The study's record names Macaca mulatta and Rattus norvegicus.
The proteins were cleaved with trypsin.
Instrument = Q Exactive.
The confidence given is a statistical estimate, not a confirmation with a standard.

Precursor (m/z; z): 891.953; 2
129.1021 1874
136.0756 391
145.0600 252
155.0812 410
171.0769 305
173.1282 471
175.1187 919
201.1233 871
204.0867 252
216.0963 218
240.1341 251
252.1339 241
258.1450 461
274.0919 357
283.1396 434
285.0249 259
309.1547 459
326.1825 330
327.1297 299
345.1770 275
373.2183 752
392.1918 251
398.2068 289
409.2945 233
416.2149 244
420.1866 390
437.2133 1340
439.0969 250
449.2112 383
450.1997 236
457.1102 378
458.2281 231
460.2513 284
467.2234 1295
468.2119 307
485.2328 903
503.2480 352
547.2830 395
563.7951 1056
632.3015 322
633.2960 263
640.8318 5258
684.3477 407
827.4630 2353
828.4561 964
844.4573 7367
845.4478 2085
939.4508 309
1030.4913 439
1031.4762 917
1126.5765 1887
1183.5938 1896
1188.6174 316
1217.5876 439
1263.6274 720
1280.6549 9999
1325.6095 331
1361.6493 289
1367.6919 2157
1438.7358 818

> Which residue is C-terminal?
Arginine, symbol R.

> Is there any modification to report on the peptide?
Nope.

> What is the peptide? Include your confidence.
SLGSASPGPGQPSLSSPTR
Certainty: 99%
Also possible: n/a

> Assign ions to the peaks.
internal GS 145.0600
internal PG 155.0812
a2 173.1282
y1 175.1187
b2 201.1233
internal GSA 216.0963
b3-H2O 240.1341
internal PGP 252.1339
b3 258.1450
internal PGQ 283.1396
internal PGPG 309.1547
b4 345.1770
y3 373.2183
b5-H2O 398.2068
b5 416.2149
internal PGPGQ 437.2133
y4 460.2513
internal PGQPS 467.2234
b6-H2O 485.2328
b6 503.2480
y5 547.2830
y11++ 563.7951
y13++ 640.8318
y14++ 684.3477
y8 844.4573
b11 939.4508
y11 1126.5765
y12 1183.5938
y13-NH3 1263.6274
y13 1280.6549
y14 1367.6919
y15 1438.7358

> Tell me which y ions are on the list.
y1, y3, y4, y5, y8, y11, y12, y13, y14 and y15.